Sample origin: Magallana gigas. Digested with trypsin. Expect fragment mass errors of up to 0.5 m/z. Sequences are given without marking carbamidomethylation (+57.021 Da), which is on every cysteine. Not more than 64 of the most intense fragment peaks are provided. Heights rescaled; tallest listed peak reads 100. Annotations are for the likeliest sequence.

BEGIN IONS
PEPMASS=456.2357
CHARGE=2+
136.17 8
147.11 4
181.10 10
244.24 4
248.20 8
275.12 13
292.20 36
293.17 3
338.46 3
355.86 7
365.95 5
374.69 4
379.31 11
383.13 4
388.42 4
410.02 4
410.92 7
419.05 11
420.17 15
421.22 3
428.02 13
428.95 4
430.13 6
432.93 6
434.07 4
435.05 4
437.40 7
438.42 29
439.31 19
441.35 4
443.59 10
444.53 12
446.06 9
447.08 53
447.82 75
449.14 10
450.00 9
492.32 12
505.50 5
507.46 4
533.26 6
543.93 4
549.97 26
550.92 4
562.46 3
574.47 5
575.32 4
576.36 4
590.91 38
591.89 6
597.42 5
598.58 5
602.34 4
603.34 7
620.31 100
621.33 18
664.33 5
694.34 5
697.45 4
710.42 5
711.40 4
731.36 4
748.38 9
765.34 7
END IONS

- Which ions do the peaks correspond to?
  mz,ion
147.11,y_1+
248.20,y_2+
275.12,b_2-NH3+
292.20,b_2+
379.31,y_3+
420.17,b_3+
421.22,b_3+ M+1
447.08,parent-H2O++
492.32,y_4+
533.26,b_4+
602.34,y_5-H2O+
603.34,y_5-NH3+
620.31,y_5+
621.33,y_5+ M+1
664.33,b_5+
731.36,y_6-NH3+
748.38,y_6+ or b_6-NH3+
765.34,b_6+

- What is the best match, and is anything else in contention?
  YQQIMTK (almost certain, 99%)

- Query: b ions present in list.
  b2, b3, b4, b5 and b6.

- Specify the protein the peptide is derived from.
  28S ribosomal protein S30, mitochondrial (CGI_10026988, K1QT41), residues 112 to 118; the same sequence is also encoded elsewhere (other genes: 1).

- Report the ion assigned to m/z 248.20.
  m/z 248.20 is y_2+: the last 2 residues (TK), charge 1+.